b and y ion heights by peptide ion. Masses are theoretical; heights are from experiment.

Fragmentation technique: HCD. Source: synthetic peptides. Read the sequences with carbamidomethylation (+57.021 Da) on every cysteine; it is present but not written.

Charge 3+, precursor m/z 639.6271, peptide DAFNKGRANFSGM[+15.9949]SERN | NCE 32
133.061 -> I=10 [y1]
187.071 -> I=46 [b2]
289.162 -> I=12 [y2]
334.140 -> I=23 [b3]
395.204 -> I=10 [b7 2+]
418.204 -> I=6 [y3]
430.722 -> I=6 [b8 2+]
448.183 -> I=4 [b4]
487.744 -> I=17 [b9 2+]
505.237 -> I=29 [y4]
561.278 -> I=10 [b10 2+]
576.278 -> I=4 [b5]
604.794 -> I=8 [b11 2+]
633.299 -> I=8 [b6]
652.272 -> I=6 [y5]
671.302 -> I=92 [y12 2+]
709.293 -> I=33 [y6]
735.349 -> I=60 [y13 2+]
789.400 -> I=4 [b7]
792.371 -> I=100 [y14 2+]
796.325 -> I=23 [y7]
865.905 -> I=42 [y15 2+]
943.394 -> I=6 [y8]
974.480 -> I=6 [b9]

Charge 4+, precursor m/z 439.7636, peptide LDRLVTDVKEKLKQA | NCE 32
193.113 -> I=7 [b3 2+]
218.114 -> I=29 [y2]
229.118 -> I=5 [b2]
249.655 -> I=7 [b4 2+]
294.197 -> I=2 [y5 2+]
299.190 -> I=4 [b5 2+]
315.203 -> I=8 [y8 3+]
346.208 -> I=21 [y3]
349.713 -> I=7 [b6 2+]
353.545 -> I=1 [y9 3+]
358.719 -> I=2 [y6 2+]
385.219 -> I=73 [b3]
387.228 -> I=9 [y10 3+]
407.227 -> I=3 [b7 2+]
420.250 -> I=1 [y11 3+]
422.766 -> I=43 [y7 2+]
459.293 -> I=12 [y4]
472.300 -> I=100 [y8 2+]
498.303 -> I=76 [b4]
509.979 -> I=11 [y13 3+]
513.647 -> I=4 [b13 3+]
520.809 -> I=3 [b9 2+]
529.814 -> I=31 [y9 2+]
548.321 -> I=77 [y14 3+]
556.333 -> I=2 [b14 3+]
580.338 -> I=69 [y10 2+]
585.330 -> I=24 [b10 2+]
587.388 -> I=17 [y5]
597.372 -> I=31 [b5]
629.872 -> I=5 [y11 2+]
649.377 -> I=9 [b11 2+]
686.414 -> I=2 [y12 2+]
698.420 -> I=9 [b6]
705.919 -> I=2 [b12 2+]
716.430 -> I=33 [y6]
813.446 -> I=19 [b7]
844.525 -> I=18 [y7]
912.515 -> I=2 [b8]
943.594 -> I=4 [y8]

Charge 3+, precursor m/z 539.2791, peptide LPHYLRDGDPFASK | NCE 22
147.113 -> I=6 [y1]
211.144 -> I=24 [b2]
234.145 -> I=6 [y2]
348.203 -> I=12 [b3]
534.267 -> I=65 [b9 2+]
549.303 -> I=59 [y5]
553.285 -> I=12 [y10 2+]
634.817 -> I=35 [y11 2+]
691.846 -> I=6 [b12 2+]
703.347 -> I=100 [y12 2+]
735.362 -> I=6 [b13 2+]
751.873 -> I=35 [y13 2+]

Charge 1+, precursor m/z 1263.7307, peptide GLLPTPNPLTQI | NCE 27
284.197 -> I=3 [b3]
361.208 -> I=1 [y3]
381.250 -> I=2 [b4]
482.297 -> I=3 [b5]
571.345 -> I=42 [y5]
693.393 -> I=16 [b7]
782.441 -> I=81 [y7]
790.446 -> I=2 [b8]
883.488 -> I=3 [y8]
903.530 -> I=19 [b9]
980.541 -> I=100 [y9]
1004.578 -> I=23 [b10]
1093.625 -> I=36 [y10]
1132.636 -> I=23 [b11]

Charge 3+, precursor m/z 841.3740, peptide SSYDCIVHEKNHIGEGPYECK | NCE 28
175.071 -> I=10 [b2]
307.143 -> I=40 [y2]
453.162 -> I=10 [b4]
595.269 -> I=10 [y10 2+]
716.338 -> I=10 [y12 2+]
735.825 -> I=40 [b12 2+]
753.324 -> I=30 [y6]
780.859 -> I=20 [y13 2+]
792.367 -> I=80 [b13 2+]
820.878 -> I=10 [b14 2+]
849.389 -> I=60 [y14 2+]
885.399 -> I=20 [b15 2+]
898.923 -> I=50 [y15 2+]
939.388 -> I=100 [y8]
955.465 -> I=20 [y16 2+]
962.404 -> I=10 [b8]
1035.480 -> I=30 [y17 2+]
1052.472 -> I=30 [y9]
1092.994 -> I=30 [y18 2+]
1108.489 -> I=40 [b19 2+]
1174.525 -> I=20 [y19 2+]

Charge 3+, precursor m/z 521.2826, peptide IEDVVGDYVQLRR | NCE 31
175.119 -> I=9 [y1]
243.134 -> I=16 [b2]
358.161 -> I=11 [b3]
417.751 -> I=26 [y6 2+]
457.229 -> I=2 [b4]
475.264 -> I=2 [y7 2+]
503.775 -> I=21 [y8 2+]
553.309 -> I=32 [y9 2+]
602.844 -> I=27 [y10 2+]
660.357 -> I=100 [y11 2+]
724.878 -> I=53 [y12 2+]

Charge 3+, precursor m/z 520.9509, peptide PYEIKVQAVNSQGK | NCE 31
147.113 -> I=30 [y1]
204.134 -> I=39 [y2]
261.123 -> I=50 [b2]
332.193 -> I=9 [y3]
365.710 -> I=7 [b6 2+]
390.166 -> I=41 [b3]
416.220 -> I=2 [y8 2+]
419.225 -> I=20 [y4]
429.740 -> I=2 [b7 2+]
465.258 -> I=9 [b8 2+]
465.754 -> I=7 [y9 2+]
503.250 -> I=22 [b4]
514.792 -> I=4 [b9 2+]
529.801 -> I=50 [y10 2+]
533.268 -> I=46 [y5]
571.814 -> I=4 [b10 2+]
586.343 -> I=39 [y11 2+]
631.345 -> I=7 [b5]
632.336 -> I=30 [y6]
650.865 -> I=57 [y12 2+]
703.373 -> I=43 [y7]
730.413 -> I=4 [b6]
732.396 -> I=100 [y13 2+]
831.432 -> I=33 [y8]
858.472 -> I=4 [b7]
929.509 -> I=4 [b8]
930.500 -> I=30 [y9]
1058.595 -> I=9 [y10]

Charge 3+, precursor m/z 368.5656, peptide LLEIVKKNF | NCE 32
166.086 -> I=44 [y1]
227.175 -> I=20 [b2]
280.129 -> I=17 [y2]
318.197 -> I=8 [y5 2+]
356.218 -> I=26 [b3]
374.739 -> I=23 [y6 2+]
408.224 -> I=84 [y3]
439.261 -> I=19 [y7 2+]
495.803 -> I=17 [y8 2+]
536.319 -> I=100 [y4]
635.388 -> I=67 [y5]
748.472 -> I=38 [y6]
877.514 -> I=16 [y7]

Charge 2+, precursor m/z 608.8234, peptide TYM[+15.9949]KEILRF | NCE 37
166.086 -> I=17 [y1]
265.118 -> I=29 [b2]
322.187 -> I=8 [y2]
403.250 -> I=9 [y6 2+]
412.154 -> I=7 [b3]
435.271 -> I=18 [y3]
476.768 -> I=18 [y7 2+]
548.355 -> I=46 [y4]
558.299 -> I=6 [y8 2+]
677.398 -> I=98 [y5]
805.493 -> I=100 [y6]
952.528 -> I=29 [y7]

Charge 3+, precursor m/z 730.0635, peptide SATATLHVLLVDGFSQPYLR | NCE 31
159.076 -> I=8 [b2]
175.119 -> I=22 [y1]
260.124 -> I=3 [b3]
274.663 -> I=4 [y4 2+]
288.203 -> I=10 [y2]
382.208 -> I=4 [y6 2+]
451.266 -> I=5 [y3]
548.319 -> I=100 [y4]
676.378 -> I=21 [y5]
682.352 -> I=18 [b7]
763.410 -> I=74 [y6]
781.420 -> I=33 [b8]
894.504 -> I=40 [b9]
910.478 -> I=10 [y7]
967.500 -> I=46 [y8]
1007.588 -> I=40 [b10]
1082.526 -> I=53 [y9]
1106.657 -> I=11 [b11]
1181.595 -> I=14 [y10]
1221.684 -> I=8 [b12]
1278.705 -> I=14 [b13]
1294.679 -> I=3 [y11]
1407.763 -> I=9 [y12]

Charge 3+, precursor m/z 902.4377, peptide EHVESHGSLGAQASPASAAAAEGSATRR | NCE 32
175.119 -> I=50 [y1]
267.109 -> I=57 [b2]
324.183 -> I=21 [y6 2+]
366.177 -> I=36 [b3]
495.220 -> I=14 [b4]
582.252 -> I=14 [b5]
658.339 -> I=29 [y14 2+]
701.855 -> I=14 [y15 2+]
719.311 -> I=14 [b6]
737.374 -> I=14 [y16 2+]
776.332 -> I=14 [b7]
865.432 -> I=57 [y19 2+]
894.419 -> I=14 [b19 2+]
921.974 -> I=29 [y20 2+]
965.490 -> I=21 [y21 2+]
994.001 -> I=100 [y22 2+]
1062.531 -> I=79 [y23 2+]
1106.047 -> I=43 [y24 2+]
1170.568 -> I=71 [y25 2+]
1220.102 -> I=50 [y26 2+]

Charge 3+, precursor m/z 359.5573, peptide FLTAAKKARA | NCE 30
246.156 -> I=2 [y2]
261.160 -> I=5 [b2]
287.195 -> I=12 [y5 2+]
317.193 -> I=17 [y3]
322.714 -> I=40 [y6 2+]
358.232 -> I=40 [y7 2+]
408.756 -> I=100 [y8 2+]
445.288 -> I=45 [y4]
465.298 -> I=41 [y9 2+]
573.383 -> I=30 [y5]
644.420 -> I=34 [y6]
715.457 -> I=24 [y7]
816.505 -> I=5 [y8]

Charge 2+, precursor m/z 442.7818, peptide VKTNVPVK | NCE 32
147.113 -> I=27 [y1]
228.171 -> I=14 [b2]
246.181 -> I=5 [y2]
343.234 -> I=78 [y3]
393.248 -> I=28 [y7 2+]
442.302 -> I=10 [y4]
443.261 -> I=12 [b4]
542.330 -> I=7 [b5]
556.345 -> I=10 [y5]
639.382 -> I=11 [b6]
657.393 -> I=100 [y6]
785.488 -> I=24 [y7]